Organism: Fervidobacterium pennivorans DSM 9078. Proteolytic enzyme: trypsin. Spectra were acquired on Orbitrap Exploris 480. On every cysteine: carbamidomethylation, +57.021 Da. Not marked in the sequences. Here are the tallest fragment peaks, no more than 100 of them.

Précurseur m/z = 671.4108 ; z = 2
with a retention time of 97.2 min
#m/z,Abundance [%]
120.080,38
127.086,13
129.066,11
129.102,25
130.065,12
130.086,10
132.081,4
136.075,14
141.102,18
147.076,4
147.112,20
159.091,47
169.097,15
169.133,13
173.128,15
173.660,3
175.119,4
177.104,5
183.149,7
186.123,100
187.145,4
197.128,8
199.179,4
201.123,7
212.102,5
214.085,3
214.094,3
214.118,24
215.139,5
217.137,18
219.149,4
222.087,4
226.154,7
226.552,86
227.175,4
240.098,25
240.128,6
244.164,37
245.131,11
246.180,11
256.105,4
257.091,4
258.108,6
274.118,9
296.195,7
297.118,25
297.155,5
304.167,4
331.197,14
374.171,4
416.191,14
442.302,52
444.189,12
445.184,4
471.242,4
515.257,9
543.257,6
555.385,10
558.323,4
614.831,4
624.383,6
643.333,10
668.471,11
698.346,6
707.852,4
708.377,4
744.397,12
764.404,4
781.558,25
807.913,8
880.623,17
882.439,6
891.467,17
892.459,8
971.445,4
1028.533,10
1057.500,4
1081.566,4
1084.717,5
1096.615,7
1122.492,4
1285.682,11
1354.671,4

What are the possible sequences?
EQGFVLLLPVVK [99%]

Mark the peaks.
[(120.08, "F immonium"), (129.10, "y1-H2O"), (130.09, "y1-NH3"), (147.11, "y1"), (240.10, "b2-H2O"), (246.18, "y2"), (258.11, "b2"), (296.20, "internal PVV"), (297.12, "b3-H2O"), (304.17, "internal GFV"), (442.30, "y4"), (444.19, "b4-H2O"), (543.26, "b5-H2O"), (555.39, "y5"), (668.47, "y6"), (781.56, "y7"), (880.62, "y8"), (1084.72, "y10")]

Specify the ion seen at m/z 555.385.
The peak at m/z 555.385 belongs to y5, i.e. the last 5 residues (LPVVK), charge 1+.

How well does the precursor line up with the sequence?
Since the calculated m/z is 671.4107, the error works out to +0.2 ppm.

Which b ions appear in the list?
b2.